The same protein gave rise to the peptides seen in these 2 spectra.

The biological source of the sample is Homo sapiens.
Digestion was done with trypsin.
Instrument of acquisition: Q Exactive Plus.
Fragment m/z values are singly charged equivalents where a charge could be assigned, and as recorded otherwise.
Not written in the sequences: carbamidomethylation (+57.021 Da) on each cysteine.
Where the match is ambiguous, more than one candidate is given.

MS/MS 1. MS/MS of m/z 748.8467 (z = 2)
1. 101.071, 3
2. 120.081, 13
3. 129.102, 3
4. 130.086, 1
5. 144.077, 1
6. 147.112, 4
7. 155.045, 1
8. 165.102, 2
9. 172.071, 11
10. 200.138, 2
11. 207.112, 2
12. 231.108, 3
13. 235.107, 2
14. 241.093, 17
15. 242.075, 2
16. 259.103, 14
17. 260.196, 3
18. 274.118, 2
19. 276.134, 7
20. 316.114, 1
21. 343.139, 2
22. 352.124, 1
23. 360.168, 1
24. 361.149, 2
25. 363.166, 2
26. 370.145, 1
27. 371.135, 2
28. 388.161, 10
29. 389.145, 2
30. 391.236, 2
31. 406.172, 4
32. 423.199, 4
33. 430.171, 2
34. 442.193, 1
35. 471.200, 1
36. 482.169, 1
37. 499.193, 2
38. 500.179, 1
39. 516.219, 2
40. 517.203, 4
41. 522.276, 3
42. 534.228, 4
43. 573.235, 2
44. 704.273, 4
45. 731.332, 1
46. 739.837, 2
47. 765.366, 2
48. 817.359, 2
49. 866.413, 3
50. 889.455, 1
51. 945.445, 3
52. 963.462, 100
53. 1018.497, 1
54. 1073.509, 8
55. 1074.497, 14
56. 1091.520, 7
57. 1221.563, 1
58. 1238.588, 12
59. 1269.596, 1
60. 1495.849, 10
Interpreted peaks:
m/z 963.46: y8
m/z 241.09: b3-H2O
m/z 1074.50: y9-NH3
m/z 259.10: b3
m/z 120.08: imm F
m/z 1238.59: y10
m/z 172.07: b2
m/z 388.16: b4-H2O
m/z 1073.51: y9-H2O
m/z 1091.52: y9
m/z 276.13: internal FQ
m/z 534.23: b5
m/z 406.17: b4
m/z 704.27: internal PTNEMM
m/z 147.11: y1
m/z 517.20: b5-NH3
m/z 231.11: a3
m/z 945.45: y8-H2O
m/z 260.20: y2
m/z 866.41: y7
m/z 129.10: y1-H2O
m/z 101.07: imm Q
m/z 522.28: y4
m/z 516.22: b5-H2O
m/z 207.11: internal SF-CO
m/z 765.37: y6
m/z 391.24: y3
m/z 389.15: b4-NH3
m/z 235.11: internal SF
m/z 739.84: prec-H2O++
m/z 573.24: internal PTNEM
m/z 242.08: b3-NH3
m/z 363.17: internal SFQ
m/z 1221.56: y10-NH3
m/z 144.08: a2
m/z 130.09: y1-NH3
m/z 155.05: b2-NH3
m/z 442.19: internal PTNE
Top hit: NGSFQPTNEMMLK
How sure: secure, 99%

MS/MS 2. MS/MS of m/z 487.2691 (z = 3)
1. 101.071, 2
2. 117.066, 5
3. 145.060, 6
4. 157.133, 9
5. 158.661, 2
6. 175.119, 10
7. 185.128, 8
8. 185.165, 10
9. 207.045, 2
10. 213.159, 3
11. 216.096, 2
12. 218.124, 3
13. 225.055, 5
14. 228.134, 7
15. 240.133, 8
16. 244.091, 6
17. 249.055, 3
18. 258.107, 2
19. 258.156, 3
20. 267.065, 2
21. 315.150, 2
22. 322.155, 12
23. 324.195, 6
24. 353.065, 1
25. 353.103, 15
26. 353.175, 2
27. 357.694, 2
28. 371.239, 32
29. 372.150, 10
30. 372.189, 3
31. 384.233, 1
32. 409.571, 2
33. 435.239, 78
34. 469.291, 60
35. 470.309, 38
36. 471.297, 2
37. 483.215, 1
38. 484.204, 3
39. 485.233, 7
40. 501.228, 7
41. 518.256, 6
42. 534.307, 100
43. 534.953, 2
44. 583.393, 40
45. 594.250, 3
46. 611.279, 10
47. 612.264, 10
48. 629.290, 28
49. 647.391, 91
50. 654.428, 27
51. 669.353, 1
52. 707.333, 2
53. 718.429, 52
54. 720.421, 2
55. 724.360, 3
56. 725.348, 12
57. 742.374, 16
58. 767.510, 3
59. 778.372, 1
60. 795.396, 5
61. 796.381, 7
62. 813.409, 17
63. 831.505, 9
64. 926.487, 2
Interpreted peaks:
m/z 534.31: y4
m/z 647.39: y5
m/z 435.24: y3
m/z 718.43: y6
m/z 583.39: y5-CH4SO
m/z 470.31: y4-CH4SO
m/z 371.24: y3-CH4SO
m/z 629.29: b6
m/z 654.43: y6-CH4SO
m/z 813.41: b8
m/z 742.37: b7
m/z 322.16: y2
m/z 725.35: b7-NH3
m/z 185.17: internal LV-CO
m/z 175.12: y1
m/z 612.26: b6-NH3
m/z 372.15: internal NEQ
m/z 611.28: b6-H2O
m/z 157.13: internal IA-CO
m/z 831.51: y7
m/z 240.13: b3-H2O
m/z 185.13: internal IA
m/z 228.13: internal LN
m/z 501.23: b5
m/z 796.38: b8-NH3
m/z 485.23: internal LNEQ
m/z 244.09: internal NE
m/z 145.06: b2
m/z 324.20: y5++
m/z 117.07: a2
m/z 795.40: b8-H2O
m/z 372.19: b4
m/z 258.16: y2-CH4SO
m/z 213.16: internal LV
m/z 724.36: b7-H2O
m/z 484.20: b5-NH3
m/z 767.51: y7-CH4SO
m/z 218.12: y3++
m/z 216.10: internal NE-CO
m/z 258.11: internal EQ
m/z 101.07: imm Q
m/z 926.49: b9
m/z 483.22: b5-H2O
Top hit: GSLNEQIALVLM(ox)R
How sure: secure, 99%

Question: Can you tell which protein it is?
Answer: Acyl-CoA-binding domain-containing protein 5 (ACBD5, Q5T8D3).

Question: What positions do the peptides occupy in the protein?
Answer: NGSFQPTNEMMLK (58-70), GSLNEQIALVLMR (443-455).

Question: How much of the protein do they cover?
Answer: The peptides include 26 of the 534 residues of the protein (5%).